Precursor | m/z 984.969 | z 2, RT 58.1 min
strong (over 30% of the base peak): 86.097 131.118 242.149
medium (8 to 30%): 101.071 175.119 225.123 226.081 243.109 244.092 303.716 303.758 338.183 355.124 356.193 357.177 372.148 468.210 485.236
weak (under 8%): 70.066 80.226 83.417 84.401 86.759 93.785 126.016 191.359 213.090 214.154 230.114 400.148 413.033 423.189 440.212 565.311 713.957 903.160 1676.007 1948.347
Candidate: LQNELTEAFNEDQVYR
ID confidence: strong
PTMs: none
Molecular formula: C85H129N23O31
Calculated mass: 1967.9225 Da
Backbone bonds with an ion: 6 of 15
Source protein: Glucose-6-phosphate 1-dehydrogenase (zwf, A0ABN9YYD4)
Position in protein: 160-175
Observed mass: 1967.923 Da
Residues whose order the peaks leave open: L1-Q2, L5-D12, Q13-V14
Fragment ions:
  175.119 y1+
  338.183 y2+
  565.311 y4+
  242.149 b2+
  356.193 b3+
  485.236 b4+
  225.123 b2-NH3+
  468.210 b4-NH3+
  214.154 a2+
  226.081 internal-NE-H2O
  243.109 internal-QN
  244.092 internal-NE
  357.177 internal-NEL
  86.097 immonium L/I
  101.071 immonium Q

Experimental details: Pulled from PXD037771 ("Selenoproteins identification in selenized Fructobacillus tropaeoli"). Taxon: Fructobacillus tropaeoli. Sample conditions: strain: CRL 2034; material: cell-free extract; medium: MRSf; time: 24 h growth; extract: size-exclusion chromatography selenium peak fraction, trypsin digest. Cleaved with trypsin. Data were collected with HCD fragmentation on Q Exactive HF.